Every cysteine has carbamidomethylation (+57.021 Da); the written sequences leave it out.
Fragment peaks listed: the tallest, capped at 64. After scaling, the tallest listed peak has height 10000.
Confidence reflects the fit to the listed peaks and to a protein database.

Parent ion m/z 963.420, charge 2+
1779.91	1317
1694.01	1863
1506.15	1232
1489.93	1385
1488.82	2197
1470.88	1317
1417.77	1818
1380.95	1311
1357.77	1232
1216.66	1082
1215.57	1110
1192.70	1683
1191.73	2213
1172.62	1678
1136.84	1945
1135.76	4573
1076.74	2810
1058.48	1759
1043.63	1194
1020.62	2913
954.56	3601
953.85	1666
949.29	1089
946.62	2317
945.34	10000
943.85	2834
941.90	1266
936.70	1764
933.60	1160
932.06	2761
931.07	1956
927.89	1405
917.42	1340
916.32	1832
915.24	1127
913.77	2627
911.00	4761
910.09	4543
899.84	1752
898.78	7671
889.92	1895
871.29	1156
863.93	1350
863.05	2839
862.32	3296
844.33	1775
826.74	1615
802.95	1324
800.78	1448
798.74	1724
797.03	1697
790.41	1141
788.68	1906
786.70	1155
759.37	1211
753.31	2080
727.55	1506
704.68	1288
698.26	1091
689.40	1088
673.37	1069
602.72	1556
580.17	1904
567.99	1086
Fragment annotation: 1135.76: y9, 954.56: parent-H2O 2+, 862.32: y15 2+, 1020.62: y8, 1136.84: y9 13C, 797.03: y14 2+, 1779.91: b16
ID: MAMSPASDDRCWNGISK (very high)
Chemical formula: C78H124N24O27S3
Calculated monoisotopic mass: 1924.8230 Da
Explained intensity: 15%
Backbone bonds with an ion: 5 of 16
From protein: Glypican-1 (Gpc1, Q9QZF2)
Protein's organism: Mus musculus
Precursor neutral mass: 1924.825 Da

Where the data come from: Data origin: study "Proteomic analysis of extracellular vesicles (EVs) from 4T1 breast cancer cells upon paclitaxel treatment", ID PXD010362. Organism(s): Mus musculus. Experimental condition: strain: 4T1; material: extracellular vesicles; treatment: vehicle (cremophor); time: 72 h; medium: EV-depleted medium with 5% FBS. Spectra from LTQ Orbitrap Elite. Fragment tolerance: 0.5 m/z.